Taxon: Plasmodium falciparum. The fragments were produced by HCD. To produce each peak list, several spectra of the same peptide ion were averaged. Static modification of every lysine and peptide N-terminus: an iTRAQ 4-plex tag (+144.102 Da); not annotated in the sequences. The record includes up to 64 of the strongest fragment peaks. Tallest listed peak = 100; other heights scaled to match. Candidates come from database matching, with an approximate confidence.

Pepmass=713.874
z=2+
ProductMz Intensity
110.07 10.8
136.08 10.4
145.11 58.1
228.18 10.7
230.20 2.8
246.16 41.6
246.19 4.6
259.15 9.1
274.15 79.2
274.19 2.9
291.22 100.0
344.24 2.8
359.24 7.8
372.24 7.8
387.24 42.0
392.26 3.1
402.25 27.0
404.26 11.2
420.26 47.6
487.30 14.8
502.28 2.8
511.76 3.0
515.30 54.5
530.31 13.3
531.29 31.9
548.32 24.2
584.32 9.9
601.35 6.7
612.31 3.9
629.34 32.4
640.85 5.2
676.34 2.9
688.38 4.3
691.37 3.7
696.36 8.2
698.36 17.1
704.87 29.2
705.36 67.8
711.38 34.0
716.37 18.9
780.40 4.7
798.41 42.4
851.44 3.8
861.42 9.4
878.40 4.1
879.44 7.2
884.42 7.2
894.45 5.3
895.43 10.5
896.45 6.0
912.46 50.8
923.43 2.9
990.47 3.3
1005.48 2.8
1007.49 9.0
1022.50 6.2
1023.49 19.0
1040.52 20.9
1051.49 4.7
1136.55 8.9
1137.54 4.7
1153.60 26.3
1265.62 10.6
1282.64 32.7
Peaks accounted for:
291.22 y1+ +K
420.26 y2+ +E
548.32 y3+ +Q
711.38 y4+ +Y
798.41 y5+ +S
912.46 y6+ +N
1040.52 y7+ +Q
1153.60 y8+ +L
274.15 b1+ +E
387.24 b2+ +L
515.30 b3+ +Q
629.34 b4+ +N
716.37 b5+ +S
879.44 b6+ +Y
1007.49 b7+ +Q
274.19 y1-NH3+
402.25 y2-H2O+
530.31 y3-H2O+
531.29 y3-NH3+
780.40 y5-H2O+
894.45 y6-H2O+
895.43 y6-NH3+
1022.50 y7-H2O+
1023.49 y7-NH3+
511.76 y7-H2O++
612.31 b4-NH3+
698.36 b5-H2O+
861.42 b6-H2O+
990.47 b7-NH3+
246.16 a1+
359.24 a2+
487.30 a3+
601.35 a4+
688.38 a5+
851.44 a6+
704.87 precursor-H2O++
705.36 precursor-NH3++
136.08 imm. Y
145.11 whole tag
896.45 y6-NH3+ M+1
Top hit: ELQNSYQEK, 99%
Calculated monoisotopic mass: 1425.7343 Da
Matched intensity: 85%
Residues the ladder does not order: none